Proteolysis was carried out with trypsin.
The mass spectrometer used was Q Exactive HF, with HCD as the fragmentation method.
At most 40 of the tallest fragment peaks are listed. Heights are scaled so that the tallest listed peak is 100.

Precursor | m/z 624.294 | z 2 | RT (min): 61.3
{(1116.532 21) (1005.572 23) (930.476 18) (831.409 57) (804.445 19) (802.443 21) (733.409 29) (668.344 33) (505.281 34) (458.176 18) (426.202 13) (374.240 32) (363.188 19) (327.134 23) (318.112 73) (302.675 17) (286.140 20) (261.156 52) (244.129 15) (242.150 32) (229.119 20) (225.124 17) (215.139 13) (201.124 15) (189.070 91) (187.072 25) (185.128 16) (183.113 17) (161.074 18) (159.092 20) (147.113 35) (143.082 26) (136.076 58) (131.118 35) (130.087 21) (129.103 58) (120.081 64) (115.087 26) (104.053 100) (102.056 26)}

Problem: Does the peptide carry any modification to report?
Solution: No, nothing to report.

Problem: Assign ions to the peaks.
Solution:
y1 +K: 147.11
y2 +N: 261.16
y3 +L: 374.24
y4 +M: 505.28
y5 +Y: 668.34
y6 +Y: 831.41
y7 +V: 930.48
y9 +GE: 1116.53
b2 +MG: 189.07
b3 +E: 318.11
y1-H2O: 129.10
y1-NH3: 130.09
y2-NH3: 244.13
a2: 161.07
int GE: 187.07
int EV-CO: 201.12
int EV: 229.12
int GEV: 286.14
int YY: 327.13
int VYY: 426.20
int YYM: 458.18
imm(E): 102.06
imm(M): 104.05
imm(Y): 136.08

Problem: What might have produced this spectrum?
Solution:
1. MGEVYYMLNK | 0.99

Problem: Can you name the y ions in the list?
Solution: y1, y2, y3, y4, y5, y6, y7 and y9.

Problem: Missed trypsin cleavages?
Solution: Zero.

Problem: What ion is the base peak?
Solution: m/z 104.053 is labelled imm(M), which refers to the immonium ion of methionine.

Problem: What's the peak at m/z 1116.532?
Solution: The ion y9 gives the peak at m/z 1116.532; it corresponds to the last 9 residues (GEVYYMLNK), charge 1+.